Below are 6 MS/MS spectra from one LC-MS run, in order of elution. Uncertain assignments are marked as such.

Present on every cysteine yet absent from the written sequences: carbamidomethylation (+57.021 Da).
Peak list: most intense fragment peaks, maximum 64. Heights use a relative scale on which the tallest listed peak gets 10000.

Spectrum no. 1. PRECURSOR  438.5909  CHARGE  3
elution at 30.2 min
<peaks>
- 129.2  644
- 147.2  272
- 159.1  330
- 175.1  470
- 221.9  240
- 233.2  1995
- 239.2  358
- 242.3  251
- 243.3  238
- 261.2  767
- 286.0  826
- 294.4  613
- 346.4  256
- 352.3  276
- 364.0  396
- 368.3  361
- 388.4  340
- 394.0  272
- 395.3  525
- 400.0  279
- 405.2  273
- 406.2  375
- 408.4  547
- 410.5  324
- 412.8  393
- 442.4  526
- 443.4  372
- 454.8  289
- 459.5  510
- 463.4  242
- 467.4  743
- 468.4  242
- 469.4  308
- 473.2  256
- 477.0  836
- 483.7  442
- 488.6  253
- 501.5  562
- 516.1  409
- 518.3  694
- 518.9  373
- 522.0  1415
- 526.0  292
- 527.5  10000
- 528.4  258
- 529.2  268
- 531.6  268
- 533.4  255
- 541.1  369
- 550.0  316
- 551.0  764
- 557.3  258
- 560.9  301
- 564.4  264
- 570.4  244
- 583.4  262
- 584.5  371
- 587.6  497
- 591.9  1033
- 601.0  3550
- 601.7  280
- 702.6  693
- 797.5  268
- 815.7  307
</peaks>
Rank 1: LFTHIDQAIKK
Confidence in the match: 99%
Other possibilities: n/a
Backbone bonds with an ion: 9 of 10 | Order taken from the database: I9-K10
Marked peaks:
<peaks>
- 129.2  644 (?)
- 147.2  272 (y1)
- 159.1  330 (?)
- 175.1  470 (?)
- 221.9  240 (?)
- 233.2  1995 (a2)
- 239.2  358 (?)
- 242.3  251 (?)
- 243.3  238 (?)
- 261.2  767 (b2)
- 286.0  826 (y5-NH3^2)
- 294.4  613 (?)
- 346.4  256 (?)
- 352.3  276 (?)
- 364.0  396 (?)
- 368.3  361 (?)
- 388.4  340 (y3)
- 394.0  272 (?)
- 395.3  525 (?)
- 400.0  279 (?)
- 405.2  273 (?)
- 406.2  375 (?)
- 408.4  547 (?)
- 410.5  324 (?)
- 412.8  393 (?)
- 442.4  526 (?)
- 443.4  372 (?)
- 454.8  289 (?)
- 459.5  510 (y4)
- 463.4  242 (?)
- 467.4  743 (?)
- 468.4  242 (?)
- 469.4  308 (?)
- 473.2  256 (?)
- 477.0  836 (y8^2)
- 483.7  442 (?)
- 488.6  253 (?)
- 501.5  562 (?)
- 516.1  409 (?)
- 518.3  694 (?)
- 518.9  373 (?)
- 522.0  1415 (?)
- 526.0  292 (?)
- 527.5  10000 (y9^2)
- 528.4  258 (?)
- 529.2  268 (?)
- 531.6  268 (?)
- 533.4  255 (?)
- 541.1  369 (?)
- 550.0  316 (?)
- 551.0  764 (?)
- 557.3  258 (?)
- 560.9  301 (?)
- 564.4  264 (?)
- 570.4  244 (?)
- 583.4  262 (?)
- 584.5  371 (?)
- 587.6  497 (y5)
- 591.9  1033 (y10-H2O^2)
- 601.0  3550 (y10^2)
- 601.7  280 (?)
- 702.6  693 (y6)
- 797.5  268 (?)
- 815.7  307 (y7)
</peaks>

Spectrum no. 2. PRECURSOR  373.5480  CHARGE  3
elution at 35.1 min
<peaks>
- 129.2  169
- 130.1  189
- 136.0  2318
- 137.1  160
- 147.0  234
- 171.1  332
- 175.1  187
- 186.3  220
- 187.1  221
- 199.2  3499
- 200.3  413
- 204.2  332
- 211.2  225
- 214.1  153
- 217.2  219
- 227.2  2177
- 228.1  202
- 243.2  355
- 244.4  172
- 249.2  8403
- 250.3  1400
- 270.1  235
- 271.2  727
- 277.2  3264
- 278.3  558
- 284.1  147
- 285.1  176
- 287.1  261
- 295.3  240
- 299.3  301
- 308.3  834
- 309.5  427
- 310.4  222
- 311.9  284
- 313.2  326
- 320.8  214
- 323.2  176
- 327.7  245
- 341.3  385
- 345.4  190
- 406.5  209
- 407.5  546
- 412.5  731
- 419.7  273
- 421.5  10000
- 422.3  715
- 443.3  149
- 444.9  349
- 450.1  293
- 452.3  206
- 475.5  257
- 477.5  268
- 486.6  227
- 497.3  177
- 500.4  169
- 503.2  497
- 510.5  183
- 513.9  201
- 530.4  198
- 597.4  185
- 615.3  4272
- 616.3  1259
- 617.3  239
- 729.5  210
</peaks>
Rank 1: LLPPTPTSHR
Confidence in the match: 75%
Other possibilities: n/a
Marked peaks:
<peaks>
- 129.2  169 (?)
- 130.1  189 (?)
- 136.0  2318 (?)
- 137.1  160 (?)
- 147.0  234 (?)
- 171.1  332 (?)
- 175.1  187 (?)
- 186.3  220 (?)
- 187.1  221 (?)
- 199.2  3499 (a2)
- 200.3  413 (?)
- 204.2  332 (?)
- 211.2  225 (?)
- 214.1  153 (?)
- 217.2  219 (?)
- 227.2  2177 (b2)
- 228.1  202 (?)
- 243.2  355 (?)
- 244.4  172 (?)
- 249.2  8403 (?)
- 250.3  1400 (?)
- 270.1  235 (?)
- 271.2  727 (?)
- 277.2  3264 (?)
- 278.3  558 (?)
- 284.1  147 (?)
- 285.1  176 (?)
- 287.1  261 (?)
- 295.3  240 (?)
- 299.3  301 (y5^2)
- 308.3  834 (?)
- 309.5  427 (?)
- 310.4  222 (?)
- 311.9  284 (?)
- 313.2  326 (?)
- 320.8  214 (?)
- 323.2  176 (?)
- 327.7  245 (?)
- 341.3  385 (?)
- 345.4  190 (?)
- 406.5  209 (?)
- 407.5  546 (?)
- 412.5  731 (?)
- 419.7  273 (?)
- 421.5  10000 (b4)
- 422.3  715 (b4+i)
- 443.3  149 (?)
- 444.9  349 (?)
- 450.1  293 (?)
- 452.3  206 (?)
- 475.5  257 (?)
- 477.5  268 (?)
- 486.6  227 (?)
- 497.3  177 (?)
- 500.4  169 (?)
- 503.2  497 (?)
- 510.5  183 (?)
- 513.9  201 (?)
- 530.4  198 (?)
- 597.4  185 (?)
- 615.3  4272 (?)
- 616.3  1259 (?)
- 617.3  239 (?)
- 729.5  210 (?)
</peaks>

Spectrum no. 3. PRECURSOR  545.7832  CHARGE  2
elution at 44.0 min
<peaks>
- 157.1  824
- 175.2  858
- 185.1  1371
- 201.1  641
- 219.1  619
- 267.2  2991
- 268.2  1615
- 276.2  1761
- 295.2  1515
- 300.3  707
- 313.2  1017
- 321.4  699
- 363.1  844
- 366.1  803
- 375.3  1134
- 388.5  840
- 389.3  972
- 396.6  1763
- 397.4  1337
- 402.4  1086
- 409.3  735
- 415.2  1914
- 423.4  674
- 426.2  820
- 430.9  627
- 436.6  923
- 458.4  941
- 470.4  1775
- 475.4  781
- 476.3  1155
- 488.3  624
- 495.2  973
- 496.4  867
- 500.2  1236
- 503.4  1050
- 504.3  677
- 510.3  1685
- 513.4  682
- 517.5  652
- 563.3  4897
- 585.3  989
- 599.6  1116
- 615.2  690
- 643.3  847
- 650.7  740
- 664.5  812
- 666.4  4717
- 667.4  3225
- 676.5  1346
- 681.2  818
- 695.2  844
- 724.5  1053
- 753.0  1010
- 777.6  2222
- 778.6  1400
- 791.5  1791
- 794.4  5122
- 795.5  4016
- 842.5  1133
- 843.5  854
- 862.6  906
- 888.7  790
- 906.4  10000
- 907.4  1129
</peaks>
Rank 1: ALDDISESIK
Confidence in the match: 85%
Other possibilities: n/a
Backbone bonds with an ion: 5 of 9 | Order taken from the database: A1-L2, E7-K10
Marked peaks:
<peaks>
- 157.1  824 (a2)
- 175.2  858 (?)
- 185.1  1371 (b2)
- 201.1  641 (?)
- 219.1  619 (?)
- 267.2  2991 (?)
- 268.2  1615 (?)
- 276.2  1761 (?)
- 295.2  1515 (?)
- 300.3  707 (b3)
- 313.2  1017 (?)
- 321.4  699 (?)
- 363.1  844 (?)
- 366.1  803 (?)
- 375.3  1134 (?)
- 388.5  840 (?)
- 389.3  972 (?)
- 396.6  1763 (?)
- 397.4  1337 (?)
- 402.4  1086 (?)
- 409.3  735 (?)
- 415.2  1914 (b4)
- 423.4  674 (?)
- 426.2  820 (?)
- 430.9  627 (?)
- 436.6  923 (?)
- 458.4  941 (?)
- 470.4  1775 (?)
- 475.4  781 (?)
- 476.3  1155 (y4)
- 488.3  624 (?)
- 495.2  973 (?)
- 496.4  867 (?)
- 500.2  1236 (?)
- 503.4  1050 (?)
- 504.3  677 (?)
- 510.3  1685 (b5-H2O or y9^2)
- 513.4  682 (?)
- 517.5  652 (?)
- 563.3  4897 (y5)
- 585.3  989 (?)
- 599.6  1116 (?)
- 615.2  690 (b6)
- 643.3  847 (?)
- 650.7  740 (?)
- 664.5  812 (?)
- 666.4  4717 (?)
- 667.4  3225 (?)
- 676.5  1346 (y6)
- 681.2  818 (?)
- 695.2  844 (?)
- 724.5  1053 (?)
- 753.0  1010 (?)
- 777.6  2222 (?)
- 778.6  1400 (?)
- 791.5  1791 (y7)
- 794.4  5122 (?)
- 795.5  4016 (?)
- 842.5  1133 (?)
- 843.5  854 (?)
- 862.6  906 (?)
- 888.7  790 (?)
- 906.4  10000 (y8)
- 907.4  1129 (y8+i)
</peaks>

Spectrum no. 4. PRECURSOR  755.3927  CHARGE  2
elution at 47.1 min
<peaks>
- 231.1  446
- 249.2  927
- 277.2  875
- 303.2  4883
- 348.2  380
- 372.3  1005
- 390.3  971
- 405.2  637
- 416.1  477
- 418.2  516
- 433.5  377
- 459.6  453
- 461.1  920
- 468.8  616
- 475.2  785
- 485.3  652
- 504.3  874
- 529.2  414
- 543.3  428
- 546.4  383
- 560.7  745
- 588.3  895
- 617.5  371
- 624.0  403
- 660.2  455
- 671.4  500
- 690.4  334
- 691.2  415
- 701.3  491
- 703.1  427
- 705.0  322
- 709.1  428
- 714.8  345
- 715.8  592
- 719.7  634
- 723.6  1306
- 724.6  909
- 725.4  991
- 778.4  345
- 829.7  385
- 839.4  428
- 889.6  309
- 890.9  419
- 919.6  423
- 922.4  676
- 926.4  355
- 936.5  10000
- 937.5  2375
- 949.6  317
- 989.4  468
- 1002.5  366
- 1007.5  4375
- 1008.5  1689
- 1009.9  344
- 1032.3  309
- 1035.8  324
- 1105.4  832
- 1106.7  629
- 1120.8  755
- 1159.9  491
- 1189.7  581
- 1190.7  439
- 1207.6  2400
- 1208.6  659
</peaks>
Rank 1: EFLIAPNHLGDQR
Confidence in the match: 99%
Other possibilities: n/a
Backbone bonds with an ion: 10 of 12 | Order taken from the database: E1-F2, Q12-R13
Marked peaks:
<peaks>
- 231.1  446 (?)
- 249.2  927 (a2)
- 277.2  875 (b2)
- 303.2  4883 (y2)
- 348.2  380 (?)
- 372.3  1005 (b3-H2O)
- 390.3  971 (b3)
- 405.2  637 (?)
- 416.1  477 (?)
- 418.2  516 (y3)
- 433.5  377 (?)
- 459.6  453 (?)
- 461.1  920 (?)
- 468.8  616 (y8^2)
- 475.2  785 (y4)
- 485.3  652 (b4-H2O)
- 504.3  874 (y9^2)
- 529.2  414 (?)
- 543.3  428 (?)
- 546.4  383 (a5)
- 560.7  745 (?)
- 588.3  895 (y5)
- 617.5  371 (y11^2)
- 624.0  403 (?)
- 660.2  455 (?)
- 671.4  500 (b6)
- 690.4  334 (?)
- 691.2  415 (?)
- 701.3  491 (?)
- 703.1  427 (?)
- 705.0  322 (?)
- 709.1  428 (?)
- 714.8  345 (?)
- 715.8  592 (?)
- 719.7  634 (?)
- 723.6  1306 (?)
- 724.6  909 (?)
- 725.4  991 (y6)
- 778.4  345 (?)
- 829.7  385 (?)
- 839.4  428 (y7)
- 889.6  309 (?)
- 890.9  419 (?)
- 919.6  423 (?)
- 922.4  676 (b8)
- 926.4  355 (?)
- 936.5  10000 (y8)
- 937.5  2375 (y8+i)
- 949.6  317 (?)
- 989.4  468 (y9-H2O)
- 1002.5  366 (?)
- 1007.5  4375 (y9)
- 1008.5  1689 (y9+i)
- 1009.9  344 (?)
- 1032.3  309 (?)
- 1035.8  324 (?)
- 1105.4  832 (?)
- 1106.7  629 (?)
- 1120.8  755 (?)
- 1159.9  491 (?)
- 1189.7  581 (b11-H2O)
- 1190.7  439 (?)
- 1207.6  2400 (b11)
- 1208.6  659 (b11+i)
</peaks>

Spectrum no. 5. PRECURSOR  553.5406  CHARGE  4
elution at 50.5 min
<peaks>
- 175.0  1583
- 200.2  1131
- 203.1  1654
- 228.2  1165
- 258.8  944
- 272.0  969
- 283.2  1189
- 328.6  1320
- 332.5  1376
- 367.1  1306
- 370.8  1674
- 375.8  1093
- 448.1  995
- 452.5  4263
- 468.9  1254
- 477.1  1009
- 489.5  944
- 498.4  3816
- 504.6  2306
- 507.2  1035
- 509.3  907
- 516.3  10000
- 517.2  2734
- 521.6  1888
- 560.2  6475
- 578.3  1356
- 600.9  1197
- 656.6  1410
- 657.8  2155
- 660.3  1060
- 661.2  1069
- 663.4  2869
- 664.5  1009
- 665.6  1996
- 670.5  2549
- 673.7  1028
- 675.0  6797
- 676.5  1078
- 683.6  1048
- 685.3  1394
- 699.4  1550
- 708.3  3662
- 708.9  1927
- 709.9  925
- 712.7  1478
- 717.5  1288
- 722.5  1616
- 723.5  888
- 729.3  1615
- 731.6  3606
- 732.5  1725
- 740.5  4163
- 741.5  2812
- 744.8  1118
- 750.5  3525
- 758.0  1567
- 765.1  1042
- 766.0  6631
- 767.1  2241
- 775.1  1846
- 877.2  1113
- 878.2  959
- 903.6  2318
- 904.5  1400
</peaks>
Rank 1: IIDKNGIHDLDNISFPKQGS
Confidence in the match: 90%
Other possibilities: n/a
Backbone bonds with an ion: 7 of 19 | Order taken from the database: I1-I7, D9-L10, D11-N12, P16-S20
Marked peaks:
<peaks>
- 175.0  1583 (?)
- 200.2  1131 (?)
- 203.1  1654 (?)
- 228.2  1165 (?)
- 258.8  944 (?)
- 272.0  969 (?)
- 283.2  1189 (?)
- 328.6  1320 (?)
- 332.5  1376 (?)
- 367.1  1306 (?)
- 370.8  1674 (?)
- 375.8  1093 (?)
- 448.1  995 (?)
- 452.5  4263 (?)
- 468.9  1254 (?)
- 477.1  1009 (?)
- 489.5  944 (?)
- 498.4  3816 (?)
- 504.6  2306 (?)
- 507.2  1035 (?)
- 509.3  907 (?)
- 516.3  10000 (y5)
- 517.2  2734 (y5+i)
- 521.6  1888 (?)
- 560.2  6475 (b10^2)
- 578.3  1356 (?)
- 600.9  1197 (?)
- 656.6  1410 (?)
- 657.8  2155 (?)
- 660.3  1060 (?)
- 661.2  1069 (y12^2)
- 663.4  2869 (y6)
- 664.5  1009 (y6+i)
- 665.6  1996 (?)
- 670.5  2549 (?)
- 673.7  1028 (?)
- 675.0  6797 (b12^2)
- 676.5  1078 (?)
- 683.6  1048 (?)
- 685.3  1394 (?)
- 699.4  1550 (?)
- 708.3  3662 (?)
- 708.9  1927 (?)
- 709.9  925 (?)
- 712.7  1478 (?)
- 717.5  1288 (?)
- 722.5  1616 (?)
- 723.5  888 (?)
- 729.3  1615 (y13^2)
- 731.6  3606 (b13^2)
- 732.5  1725 (?)
- 740.5  4163 (?)
- 741.5  2812 (?)
- 744.8  1118 (?)
- 750.5  3525 (y7)
- 758.0  1567 (?)
- 765.1  1042 (?)
- 766.0  6631 (b14-H2O^2)
- 767.1  2241 (?)
- 775.1  1846 (b14^2)
- 877.2  1113 (?)
- 878.2  959 (?)
- 903.6  2318 (?)
- 904.5  1400 (?)
</peaks>

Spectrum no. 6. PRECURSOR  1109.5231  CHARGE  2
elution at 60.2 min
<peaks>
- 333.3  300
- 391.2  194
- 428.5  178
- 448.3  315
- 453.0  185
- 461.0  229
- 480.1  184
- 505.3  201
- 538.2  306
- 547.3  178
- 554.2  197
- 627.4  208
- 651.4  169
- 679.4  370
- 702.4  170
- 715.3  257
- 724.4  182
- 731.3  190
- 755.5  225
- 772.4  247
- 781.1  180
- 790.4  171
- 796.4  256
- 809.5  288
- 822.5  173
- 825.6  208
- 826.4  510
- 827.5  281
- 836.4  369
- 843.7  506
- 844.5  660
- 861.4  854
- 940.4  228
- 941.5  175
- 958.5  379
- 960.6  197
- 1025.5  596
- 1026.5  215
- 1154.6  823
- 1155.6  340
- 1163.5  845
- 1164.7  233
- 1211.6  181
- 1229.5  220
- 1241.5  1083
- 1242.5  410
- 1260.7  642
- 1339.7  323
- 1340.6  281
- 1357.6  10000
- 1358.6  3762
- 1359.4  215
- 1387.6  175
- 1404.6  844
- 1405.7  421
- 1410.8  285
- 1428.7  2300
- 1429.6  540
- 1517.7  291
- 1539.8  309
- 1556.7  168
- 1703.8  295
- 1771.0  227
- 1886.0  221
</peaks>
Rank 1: LNEASFQAPPGGNVCEVDWK
Confidence in the match: 90%
Other possibilities: n/a
Backbone bonds with an ion: 9 of 19 | Order taken from the database: L1-S5, F6-Q7, G11-V14, C15-E16, W19-K20
Marked peaks:
<peaks>
- 333.3  300 (y2)
- 391.2  194 (?)
- 428.5  178 (?)
- 448.3  315 (y3)
- 453.0  185 (?)
- 461.0  229 (?)
- 480.1  184 (?)
- 505.3  201 (?)
- 538.2  306 (?)
- 547.3  178 (y4)
- 554.2  197 (?)
- 627.4  208 (?)
- 651.4  169 (?)
- 679.4  370 (y12^2)
- 702.4  170 (?)
- 715.3  257 (?)
- 724.4  182 (?)
- 731.3  190 (?)
- 755.5  225 (?)
- 772.4  247 (b7-H2O)
- 781.1  180 (?)
- 790.4  171 (b7)
- 796.4  256 (?)
- 809.5  288 (?)
- 822.5  173 (?)
- 825.6  208 (?)
- 826.4  510 (?)
- 827.5  281 (?)
- 836.4  369 (y6)
- 843.7  506 (?)
- 844.5  660 (b8-NH3)
- 861.4  854 (b8)
- 940.4  228 (b9-H2O)
- 941.5  175 (?)
- 958.5  379 (b9)
- 960.6  197 (?)
- 1025.5  596 (?)
- 1026.5  215 (?)
- 1154.6  823 (?)
- 1155.6  340 (?)
- 1163.5  845 (y10)
- 1164.7  233 (y10+i)
- 1211.6  181 (?)
- 1229.5  220 (?)
- 1241.5  1083 (?)
- 1242.5  410 (?)
- 1260.7  642 (y11)
- 1339.7  323 (y12-H2O)
- 1340.6  281 (?)
- 1357.6  10000 (y12)
- 1358.6  3762 (y12+i)
- 1359.4  215 (?)
- 1387.6  175 (?)
- 1404.6  844 (?)
- 1405.7  421 (?)
- 1410.8  285 (y13-H2O)
- 1428.7  2300 (y13)
- 1429.6  540 (y13+i)
- 1517.7  291 (?)
- 1539.8  309 (y14-NH3)
- 1556.7  168 (?)
- 1703.8  295 (y15)
- 1771.0  227 (b17)
- 1886.0  221 (b18)
</peaks>

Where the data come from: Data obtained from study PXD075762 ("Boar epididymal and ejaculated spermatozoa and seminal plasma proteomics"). Origin (species): Sus scrofa domesticus. Experimental condition: strain: Pietrain; material: epididymal spermatozoa; health: mature fertile; fraction: gel band 14; extract: SDS extraction, SDS-PAGE in-gel tryptic digest. Proteolysis was carried out with trypsin. Spectra from LTQ Orbitrap Velos, fragmentation method CID. Fragments were measured at unit resolution, so match them within 0.5 m/z.